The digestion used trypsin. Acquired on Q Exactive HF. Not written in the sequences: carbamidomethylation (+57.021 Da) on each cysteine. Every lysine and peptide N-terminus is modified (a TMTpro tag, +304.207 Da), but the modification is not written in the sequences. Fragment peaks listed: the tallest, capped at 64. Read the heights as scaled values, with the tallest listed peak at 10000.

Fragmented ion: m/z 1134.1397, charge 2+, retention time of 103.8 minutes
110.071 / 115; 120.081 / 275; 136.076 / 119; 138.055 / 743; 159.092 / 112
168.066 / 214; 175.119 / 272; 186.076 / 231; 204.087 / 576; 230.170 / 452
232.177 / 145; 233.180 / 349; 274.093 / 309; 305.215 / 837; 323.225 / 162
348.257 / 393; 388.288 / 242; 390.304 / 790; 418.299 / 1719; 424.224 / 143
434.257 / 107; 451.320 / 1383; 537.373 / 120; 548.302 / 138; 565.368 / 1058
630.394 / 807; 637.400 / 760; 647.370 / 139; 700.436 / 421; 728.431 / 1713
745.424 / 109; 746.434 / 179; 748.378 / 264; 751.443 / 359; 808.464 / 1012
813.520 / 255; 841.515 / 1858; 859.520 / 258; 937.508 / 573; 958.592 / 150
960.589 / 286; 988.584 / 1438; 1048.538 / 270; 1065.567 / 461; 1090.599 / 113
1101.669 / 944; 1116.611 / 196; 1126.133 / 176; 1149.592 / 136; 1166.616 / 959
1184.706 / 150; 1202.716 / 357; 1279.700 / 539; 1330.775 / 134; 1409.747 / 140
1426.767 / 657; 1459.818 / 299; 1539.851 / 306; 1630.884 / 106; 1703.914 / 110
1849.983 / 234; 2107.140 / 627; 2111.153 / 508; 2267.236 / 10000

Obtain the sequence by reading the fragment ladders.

For the precursor at m/z 1134.1397 in charge state 2+, the neutral mass is 2266.265 Da.

y series read C-terminus first; origin at water plus a proton (19.018):
y1 451.320: +432.302 = K(+304.21)
y2 637.400: +186.080 = W
y3 751.443: +114.043 = N
y4 808.464: +57.021 = G
y5 937.508: +129.044 = E
y6 1065.567: +128.059 = Q
y7 1166.616: +101.049 = T
y8 1279.700: +113.084 = L/I
y9 1426.767: +147.067 = F
y10 1539.851: +113.084 = L/I
y12 1849.983: +310.132 = a gap that fits F + Y (order open)
Remaining mass between the last y ion and MH+: 417.29 = L/I with the terminal +304.21

b ladder (N-terminus first), start = proton (1.007):
b1 418.299: +417.292 = L/I with the terminal +304.21
b2 565.368: +147.069 = F
b3 728.431: +163.063 = Y
b4 841.515: +113.084 = L/I
b5 988.584: +147.069 = F
b6 1101.669: +113.085 = L/I
b7 1202.716: +101.047 = T
b8 1330.775: +128.059 = Q
b9 1459.818: +129.043 = E
b11 1630.884: +171.066 = a gap that fits G + N (order open)
Last b ion to whole peptide (MH+, less water): 618.38 = a gap that fits K(+304.21) + W (order open)

The matching peptide is IFYLFLTQEGNWK; 2266.265 Da is its calculated mass. Note that the steps do not separate L from I.

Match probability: 99%
Matched peaks: 120.08 (imm. F), 136.08 (imm. Y), 159.09 (imm. W), 305.22 (intact tag), 390.30 (a1), 418.30 (b1), 424.22 (int FYL), 451.32 (y1), 537.37 (a2), 565.37 (b2), 637.40 (y2), 700.44 (a3), 728.43 (b3), 751.44 (y3), 808.46 (y4), 813.52 (a4), 841.52 (b4), 937.51 (y5), 960.59 (a5), 988.58 (b5), 1048.54 (y6-NH3), 1065.57 (y6), 1101.67 (b6), 1149.59 (y7-NH3), 1166.62 (y7), 1184.71 (b7-H2O), 1202.72 (b7), 1279.70 (y8), 1330.78 (b8), 1409.75 (y9-NH3), 1426.77 (y9), 1459.82 (b9), 1539.85 (y10), 1630.88 (b11), 1849.98 (y12)